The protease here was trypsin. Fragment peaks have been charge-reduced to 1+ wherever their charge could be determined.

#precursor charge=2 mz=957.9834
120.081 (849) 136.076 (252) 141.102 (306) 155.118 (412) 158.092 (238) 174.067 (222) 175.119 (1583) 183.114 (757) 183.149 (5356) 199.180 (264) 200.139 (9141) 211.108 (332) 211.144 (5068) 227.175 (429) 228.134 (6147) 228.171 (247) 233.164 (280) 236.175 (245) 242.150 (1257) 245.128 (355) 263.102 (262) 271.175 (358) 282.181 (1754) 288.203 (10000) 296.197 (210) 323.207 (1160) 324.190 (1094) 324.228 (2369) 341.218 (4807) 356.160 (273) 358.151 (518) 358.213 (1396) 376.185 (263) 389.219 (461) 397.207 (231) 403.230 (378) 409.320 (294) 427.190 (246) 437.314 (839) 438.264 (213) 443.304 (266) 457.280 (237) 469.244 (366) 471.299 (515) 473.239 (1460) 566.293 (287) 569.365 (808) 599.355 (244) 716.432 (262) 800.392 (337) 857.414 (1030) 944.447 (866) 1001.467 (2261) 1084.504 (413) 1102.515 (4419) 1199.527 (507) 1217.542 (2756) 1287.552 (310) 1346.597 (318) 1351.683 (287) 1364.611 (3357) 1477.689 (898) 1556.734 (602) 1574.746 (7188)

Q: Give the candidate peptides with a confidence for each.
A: NLLPLFDTGSGSFYDLR - 99%

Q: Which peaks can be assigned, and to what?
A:
* 120.081 = imm(F)
* 136.076 = imm(Y)
* 158.092 = y1-NH3
* 175.119 = y1
* 183.149 = LP-CO internal
* 199.180 = LL-CO internal
* 200.139 = a2
* 211.108 = b2-NH3
* 211.144 = LP internal
* 227.175 = LL internal
* 228.134 = b2
* 263.102 = FD internal
* 271.175 = y2-NH3
* 288.203 = y2
* 323.207 = b3-H2O
* 324.190 = b3-NH3
* 324.228 = LLP internal
* 341.218 = b3
* 358.213 = PLF internal
* 376.185 = LFD internal
* 403.230 = y3
* 437.314 = LLPL internal
* 471.299 = LPLF internal
* 473.239 = PLFD internal
* 566.293 = y4
* 800.392 = y6
* 857.414 = y7
* 944.447 = y8
* 1001.467 = y9
* 1084.504 = y10-H2O
* 1102.515 = y10
* 1199.527 = y11-H2O
* 1217.542 = y11
* 1346.597 = y12-H2O
* 1364.611 = y12
* 1477.689 = y13
* 1556.734 = y14-H2O
* 1574.746 = y14

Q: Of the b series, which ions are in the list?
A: b2 and b3.

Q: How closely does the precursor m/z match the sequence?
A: From the calculated m/z, 957.9834, an error of 0.0 ppm follows.